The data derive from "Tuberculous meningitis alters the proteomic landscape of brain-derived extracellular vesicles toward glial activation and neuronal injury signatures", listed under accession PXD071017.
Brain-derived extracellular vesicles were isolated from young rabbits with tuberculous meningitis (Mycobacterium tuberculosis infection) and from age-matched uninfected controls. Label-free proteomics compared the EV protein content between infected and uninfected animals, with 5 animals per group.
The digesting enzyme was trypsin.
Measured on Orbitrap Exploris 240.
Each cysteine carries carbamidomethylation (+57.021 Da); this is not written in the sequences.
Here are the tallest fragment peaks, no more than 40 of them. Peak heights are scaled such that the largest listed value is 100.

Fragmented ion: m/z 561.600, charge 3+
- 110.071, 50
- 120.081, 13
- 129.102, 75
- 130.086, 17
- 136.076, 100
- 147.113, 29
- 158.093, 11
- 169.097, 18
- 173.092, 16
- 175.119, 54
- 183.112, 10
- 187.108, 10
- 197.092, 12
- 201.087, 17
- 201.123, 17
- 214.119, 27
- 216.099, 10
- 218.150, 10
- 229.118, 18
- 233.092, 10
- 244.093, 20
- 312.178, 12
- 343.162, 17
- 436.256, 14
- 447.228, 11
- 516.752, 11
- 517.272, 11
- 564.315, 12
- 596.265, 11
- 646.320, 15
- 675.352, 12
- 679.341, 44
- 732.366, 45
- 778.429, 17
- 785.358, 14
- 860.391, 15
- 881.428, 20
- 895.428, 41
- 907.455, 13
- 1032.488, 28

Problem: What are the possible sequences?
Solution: IDVEGHHYGPSSTQR [secure, 99%]

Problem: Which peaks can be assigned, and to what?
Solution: 175.119 y1; 732.366 y7; 895.428 y8; 1032.488 y9; 516.752 y9++; 785.358 y14++; 229.118 b2; 158.093 y1-NH3; 201.123 a2; 110.071 imm(H); 136.076 imm(Y)

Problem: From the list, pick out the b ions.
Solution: b2.

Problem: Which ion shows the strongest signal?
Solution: m/z 136.076 corresponds to imm(Y), i.e. the immonium ion of tyrosine.

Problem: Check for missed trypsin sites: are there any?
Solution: No site was missed.

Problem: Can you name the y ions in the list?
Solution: y1, y7, y8, y9 and y14.